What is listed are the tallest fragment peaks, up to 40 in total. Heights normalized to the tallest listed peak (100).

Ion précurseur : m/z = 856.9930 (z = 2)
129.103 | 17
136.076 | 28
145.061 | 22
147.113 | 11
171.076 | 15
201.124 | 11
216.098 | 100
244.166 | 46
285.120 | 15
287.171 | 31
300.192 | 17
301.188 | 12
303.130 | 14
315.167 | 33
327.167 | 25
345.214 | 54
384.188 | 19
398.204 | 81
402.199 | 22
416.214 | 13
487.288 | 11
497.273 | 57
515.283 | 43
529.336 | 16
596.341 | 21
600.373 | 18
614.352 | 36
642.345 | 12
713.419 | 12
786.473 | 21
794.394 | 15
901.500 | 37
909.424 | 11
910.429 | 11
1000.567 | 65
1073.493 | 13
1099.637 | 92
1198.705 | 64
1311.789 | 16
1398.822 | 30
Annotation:
  129.103 y1-18
  145.061 b2
  147.113 y1
  201.124 internal-SL
  216.098 b3
  244.166 y2
  287.171 a4
  300.192 internal-VSL
  315.167 b4
  345.214 y3
  384.188 b5-18
  402.199 b5
  487.288 a6
  497.273 b6-18
  515.283 b6
  529.336 y5
  596.341 b7-18
  600.373 y6
  614.352 b7
  713.419 b8
  786.473 y8
  901.500 y9
  1000.567 y10
  1099.637 y11
  1198.705 y12
  1311.789 y13
  1398.822 y14
Proposed peptides:
1) SGAVSLVVVDSVAALTPK (0.99)
Chemical formula: C76H133N19O25
Error: -0.3 ppm
Backbone bonds with an ion: 14 of 17
Order not fixed by the main ion series: S1-G2, S11-V12, A14-L15

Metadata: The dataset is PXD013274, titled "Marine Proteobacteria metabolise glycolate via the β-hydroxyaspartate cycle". Organism(s): Paracoccus denitrificans PD1222. Sample conditions: strain: PD1222; material: cells; time: mid-exponential phase; extract: SDS lysate, tryptic peptides (SP3). Cleaved with trypsin. The instrument used was Q Exactive.